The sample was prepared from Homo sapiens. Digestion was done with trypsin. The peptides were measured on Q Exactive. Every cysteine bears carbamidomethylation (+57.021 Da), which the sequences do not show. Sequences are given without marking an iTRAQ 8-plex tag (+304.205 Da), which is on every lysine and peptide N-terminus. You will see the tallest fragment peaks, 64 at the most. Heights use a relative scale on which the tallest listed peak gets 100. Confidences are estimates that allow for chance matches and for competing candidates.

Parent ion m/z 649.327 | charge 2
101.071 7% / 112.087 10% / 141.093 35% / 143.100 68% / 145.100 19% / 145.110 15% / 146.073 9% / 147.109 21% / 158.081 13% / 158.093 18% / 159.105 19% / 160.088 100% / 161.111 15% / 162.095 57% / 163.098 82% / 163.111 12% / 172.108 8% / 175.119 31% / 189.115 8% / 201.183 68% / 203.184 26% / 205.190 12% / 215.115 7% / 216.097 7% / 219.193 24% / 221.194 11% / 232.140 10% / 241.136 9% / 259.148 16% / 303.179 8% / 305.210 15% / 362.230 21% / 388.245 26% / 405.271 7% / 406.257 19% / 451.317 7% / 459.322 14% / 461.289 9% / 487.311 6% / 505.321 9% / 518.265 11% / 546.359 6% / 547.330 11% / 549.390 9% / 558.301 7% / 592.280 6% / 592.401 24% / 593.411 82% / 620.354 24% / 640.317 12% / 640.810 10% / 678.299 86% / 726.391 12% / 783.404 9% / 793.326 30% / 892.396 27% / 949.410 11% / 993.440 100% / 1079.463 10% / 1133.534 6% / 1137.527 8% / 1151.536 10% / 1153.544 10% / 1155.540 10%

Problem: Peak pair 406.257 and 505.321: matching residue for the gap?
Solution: The residue mass of valine (V) is 99.068, which matches the gap of 99.064.

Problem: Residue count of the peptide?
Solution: The peptide has 9 residues.

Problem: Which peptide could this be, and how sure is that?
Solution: TVDCSQAGR
Confidence: 0.99
Close rivals: none

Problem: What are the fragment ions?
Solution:
y1	175.119
y2	232.140
y3	303.179
y5	518.265
y6	678.299
y7	793.326
y8	892.396
b1	406.257
b2	505.321
b3	620.354
y1-NH3	158.093
y2-NH3	215.115
b2-H2O	487.311
precursor-H2O^2	640.317
precursor-NH3^2	640.810
immonium Q	101.071
immonium R-NH3	112.087
cleaved tag	305.210